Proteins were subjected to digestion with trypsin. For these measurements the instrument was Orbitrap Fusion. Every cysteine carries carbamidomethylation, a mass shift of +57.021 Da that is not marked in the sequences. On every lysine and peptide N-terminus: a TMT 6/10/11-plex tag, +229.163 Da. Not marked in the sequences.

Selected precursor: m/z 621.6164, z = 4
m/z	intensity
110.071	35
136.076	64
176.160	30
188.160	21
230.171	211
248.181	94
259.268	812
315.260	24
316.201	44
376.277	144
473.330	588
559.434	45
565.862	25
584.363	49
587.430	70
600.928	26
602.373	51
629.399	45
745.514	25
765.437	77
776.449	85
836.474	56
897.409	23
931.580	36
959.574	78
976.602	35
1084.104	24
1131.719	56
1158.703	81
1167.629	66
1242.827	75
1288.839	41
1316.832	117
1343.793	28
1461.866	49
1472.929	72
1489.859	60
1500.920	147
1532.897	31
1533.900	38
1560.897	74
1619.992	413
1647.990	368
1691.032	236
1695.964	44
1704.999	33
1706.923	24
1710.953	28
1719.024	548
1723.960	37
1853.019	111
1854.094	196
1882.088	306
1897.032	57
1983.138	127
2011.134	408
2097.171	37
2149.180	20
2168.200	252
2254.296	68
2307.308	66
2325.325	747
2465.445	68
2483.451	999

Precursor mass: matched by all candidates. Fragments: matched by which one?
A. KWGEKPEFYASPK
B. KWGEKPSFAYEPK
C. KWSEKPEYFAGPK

B; KWGEKPSFAYEPK. Looking at matched b and y ions, we get 10 for A, 16 for B and 6 for C.

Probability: 99%
Peaks accounted for:
y1: 376.277
y2: 473.330
y3: 602.373
y4: 765.437
y5: 836.474
y8: 1167.629
y11: 1710.953
y12: 1897.032
b1: 587.430
b4: 959.574
b5: 1316.832
b7: 1500.920
b8: 1647.990
b9: 1719.024
b10: 1882.088
b11: 2011.134
y3-H2O: 584.363
a1: 559.434
a2: 745.514
a4: 931.580
a5: 1288.839
a7: 1472.929
a8: 1619.992
a9: 1691.032
a10: 1854.094
a11: 1983.138
precursor: 2483.451
Imm-Y: 136.076
intact tag: 230.171